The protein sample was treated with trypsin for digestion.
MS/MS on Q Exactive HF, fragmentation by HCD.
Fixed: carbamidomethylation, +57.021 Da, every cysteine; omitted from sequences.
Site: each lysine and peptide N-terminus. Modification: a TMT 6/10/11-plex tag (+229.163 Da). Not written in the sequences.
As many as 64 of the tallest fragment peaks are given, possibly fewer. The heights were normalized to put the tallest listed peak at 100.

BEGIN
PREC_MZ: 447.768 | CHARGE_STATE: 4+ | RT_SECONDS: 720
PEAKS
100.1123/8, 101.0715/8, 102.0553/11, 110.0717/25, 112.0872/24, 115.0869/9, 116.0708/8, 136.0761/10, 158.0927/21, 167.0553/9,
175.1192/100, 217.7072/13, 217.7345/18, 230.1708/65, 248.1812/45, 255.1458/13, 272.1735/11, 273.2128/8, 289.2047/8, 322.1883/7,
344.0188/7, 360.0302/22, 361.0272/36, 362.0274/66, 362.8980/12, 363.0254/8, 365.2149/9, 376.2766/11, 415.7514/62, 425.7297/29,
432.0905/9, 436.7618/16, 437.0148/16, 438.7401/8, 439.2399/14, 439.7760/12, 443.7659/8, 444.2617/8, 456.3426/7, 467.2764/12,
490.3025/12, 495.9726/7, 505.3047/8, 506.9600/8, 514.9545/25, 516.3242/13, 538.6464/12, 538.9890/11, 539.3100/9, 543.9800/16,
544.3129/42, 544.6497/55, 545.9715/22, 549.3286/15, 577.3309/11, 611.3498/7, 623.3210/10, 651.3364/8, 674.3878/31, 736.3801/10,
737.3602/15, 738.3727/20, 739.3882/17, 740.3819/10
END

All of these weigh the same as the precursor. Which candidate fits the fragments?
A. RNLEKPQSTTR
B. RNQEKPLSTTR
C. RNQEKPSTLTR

C fits best.

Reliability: confident
Peak annotations: 175.1192 = y1 +R | 490.3025 = y4 +TLT | 577.3309 = y5 +S | 674.3878 = y6 +P | 516.3242 = y7++ +K | 467.2764 = b8+++ | 538.6464 = b10+++ +LT | 158.0927 = y1-NH3 | 611.3498 = b3-NH3 | 740.3819 = b4-NH3 | 549.3286 = b5-NH3++ | 101.0715 = imm(Q) | 102.0553 = imm(E) | 112.0872 = imm(R-NH3) | 230.1708 = cleaved tag